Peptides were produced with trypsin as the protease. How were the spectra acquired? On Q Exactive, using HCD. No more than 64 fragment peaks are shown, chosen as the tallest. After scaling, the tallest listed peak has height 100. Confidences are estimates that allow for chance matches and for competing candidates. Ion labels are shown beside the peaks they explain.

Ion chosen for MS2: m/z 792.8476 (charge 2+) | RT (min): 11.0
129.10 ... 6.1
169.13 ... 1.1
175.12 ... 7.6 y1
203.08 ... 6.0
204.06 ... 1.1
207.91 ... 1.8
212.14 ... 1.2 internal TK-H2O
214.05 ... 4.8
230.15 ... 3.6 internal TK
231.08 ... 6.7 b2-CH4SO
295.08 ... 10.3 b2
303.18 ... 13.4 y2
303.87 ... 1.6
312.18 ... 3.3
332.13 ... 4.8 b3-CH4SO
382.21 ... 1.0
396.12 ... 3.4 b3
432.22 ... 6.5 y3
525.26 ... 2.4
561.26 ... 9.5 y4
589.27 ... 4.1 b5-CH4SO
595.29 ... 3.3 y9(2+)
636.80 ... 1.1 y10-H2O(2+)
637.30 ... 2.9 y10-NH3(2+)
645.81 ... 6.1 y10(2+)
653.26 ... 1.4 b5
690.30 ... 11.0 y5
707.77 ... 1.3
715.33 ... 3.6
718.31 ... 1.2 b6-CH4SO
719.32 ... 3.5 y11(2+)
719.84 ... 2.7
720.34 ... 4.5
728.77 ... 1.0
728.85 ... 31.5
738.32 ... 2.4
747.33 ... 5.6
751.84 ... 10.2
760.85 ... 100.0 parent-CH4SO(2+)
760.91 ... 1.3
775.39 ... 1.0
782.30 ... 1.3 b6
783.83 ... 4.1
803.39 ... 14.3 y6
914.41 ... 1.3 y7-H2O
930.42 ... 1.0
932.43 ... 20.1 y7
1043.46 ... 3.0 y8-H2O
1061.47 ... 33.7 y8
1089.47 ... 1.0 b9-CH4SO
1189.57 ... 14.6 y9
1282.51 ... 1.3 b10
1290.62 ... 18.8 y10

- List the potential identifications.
  M[Oxidation]M[Oxidation]TKEELEEEQR (very high, 99%)

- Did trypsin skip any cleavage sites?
  1, on the C-terminal side of K4.

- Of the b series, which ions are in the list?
  b2, b3, b5, b6 and b10.